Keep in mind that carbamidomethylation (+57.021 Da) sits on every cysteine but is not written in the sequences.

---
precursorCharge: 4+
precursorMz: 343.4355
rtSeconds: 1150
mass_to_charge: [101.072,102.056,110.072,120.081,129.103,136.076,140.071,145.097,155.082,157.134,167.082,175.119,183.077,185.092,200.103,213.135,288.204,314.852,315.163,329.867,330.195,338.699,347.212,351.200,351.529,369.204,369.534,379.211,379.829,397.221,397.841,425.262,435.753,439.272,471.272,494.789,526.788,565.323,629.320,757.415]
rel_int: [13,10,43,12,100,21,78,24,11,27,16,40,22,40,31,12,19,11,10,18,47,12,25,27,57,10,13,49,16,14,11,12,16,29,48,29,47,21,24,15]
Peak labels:
101.072  Imm-Q
102.056  a1
110.072  Imm-H
175.119  y1
213.135  y3^2
288.204  y2
315.163  y5^2
347.212  y6-CH4SO^2
379.211  y6^2
425.262  y3
435.753  y7^2
439.272  y8-CH4SO^2
471.272  y8^2
526.788  y9-NH3^2
565.323  y5-CH4SO
629.320  y5
757.415  y6
Assignment: ETAQAIKGM(+15.99)HIR (confidence 99%)
Molecular formula: C57H99N19O18S
Monoisotopic mass: 1369.7136 Da
Explained intensity: 40%
From protein: Large ribosomal subunit protein uL22 (RPL17, P18621)
Taxon: Homo sapiens

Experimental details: Species of origin: Homo sapiens. Cleaved with trypsin. Acquired with HCD fragmentation.